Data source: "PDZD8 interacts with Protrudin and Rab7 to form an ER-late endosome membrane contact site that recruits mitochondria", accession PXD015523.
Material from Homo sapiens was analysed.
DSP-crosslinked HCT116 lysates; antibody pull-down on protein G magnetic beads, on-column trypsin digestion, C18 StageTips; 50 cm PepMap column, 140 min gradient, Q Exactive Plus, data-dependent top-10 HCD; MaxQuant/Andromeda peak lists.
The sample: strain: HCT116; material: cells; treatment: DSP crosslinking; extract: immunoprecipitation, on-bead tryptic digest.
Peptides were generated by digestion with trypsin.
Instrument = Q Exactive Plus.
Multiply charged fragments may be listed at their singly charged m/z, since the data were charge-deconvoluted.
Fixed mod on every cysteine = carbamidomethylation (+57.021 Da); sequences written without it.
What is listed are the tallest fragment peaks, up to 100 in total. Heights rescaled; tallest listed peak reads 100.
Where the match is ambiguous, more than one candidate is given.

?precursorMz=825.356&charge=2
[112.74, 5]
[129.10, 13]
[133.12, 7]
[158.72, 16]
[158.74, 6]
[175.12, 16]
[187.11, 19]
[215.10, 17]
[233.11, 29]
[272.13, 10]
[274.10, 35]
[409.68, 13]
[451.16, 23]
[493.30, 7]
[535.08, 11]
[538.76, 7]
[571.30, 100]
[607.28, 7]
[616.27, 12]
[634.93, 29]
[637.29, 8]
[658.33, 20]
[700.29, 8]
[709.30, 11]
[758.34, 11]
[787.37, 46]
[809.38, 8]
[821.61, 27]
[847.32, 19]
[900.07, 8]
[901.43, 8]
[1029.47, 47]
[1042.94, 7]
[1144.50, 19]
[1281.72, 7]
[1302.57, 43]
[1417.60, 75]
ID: DRWISENQDSADVD
Est. probability: 0.99
Runners-up: n/a
PTMs: none | Cleavages seen: 10 of 13 | Protein match: Probable E3 ubiquitin-protein ligase HERC1 (HERC1, Q15751) | Termini: one end was not made by the enzyme
Fragment assignments: {"215.10": "y2-H2O", "233.11": "y2", "272.13": "b2", "274.10": "int. DSA", "571.30": "b4", "616.27": "b10^2", "658.33": "b5", "700.29": "b12-H2O^2", "709.30": "b12^2", "787.37": "b6", "901.43": "b7", "1029.47": "b8", "1144.50": "b9", "1302.57": "b11", "1417.60": "b12"}